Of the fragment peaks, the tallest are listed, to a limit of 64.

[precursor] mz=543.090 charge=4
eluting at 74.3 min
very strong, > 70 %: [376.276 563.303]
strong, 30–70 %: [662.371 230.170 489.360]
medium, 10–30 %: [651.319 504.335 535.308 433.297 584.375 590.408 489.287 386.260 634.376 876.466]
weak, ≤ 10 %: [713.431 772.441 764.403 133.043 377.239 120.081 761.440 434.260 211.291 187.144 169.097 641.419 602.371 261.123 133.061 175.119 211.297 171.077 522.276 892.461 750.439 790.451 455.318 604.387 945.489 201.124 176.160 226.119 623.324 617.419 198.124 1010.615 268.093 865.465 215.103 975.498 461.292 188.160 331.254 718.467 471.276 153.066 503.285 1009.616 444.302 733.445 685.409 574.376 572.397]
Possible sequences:
* (tmt)-GTTITSVLPK(tmt)PALVASR - 90%
Modified residues: a TMT 6/10/11-plex tag on the N-terminus and a TMT 6/10/11-plex tag on K10 | Formula: C92[13C]8H175N23[15N]2O27 | Backbone bonds with an ion: 6 of 16 | Protein match: Carbamoyl-phosphate synthase [ammonia], mitochondrial (Cps1, Q8C196) | Residues: 403-419 | Organism: Mus musculus
Peak labels: y1 (175.119); tag ion (230.170); a3 (461.292); b3-18 (471.276); b3 (489.287); a4 (574.376); y9(2+) (584.375); b4 (602.371); b5-18 (685.409); y7 (713.431); b6-18 (772.441); b6 (790.451)

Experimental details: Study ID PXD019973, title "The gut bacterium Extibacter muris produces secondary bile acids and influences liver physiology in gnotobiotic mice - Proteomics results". The sample is from Mus musculus. Conditions of this sample: material: liver. Protease for the digest: trypsin. MS instrument: Q Exactive HF.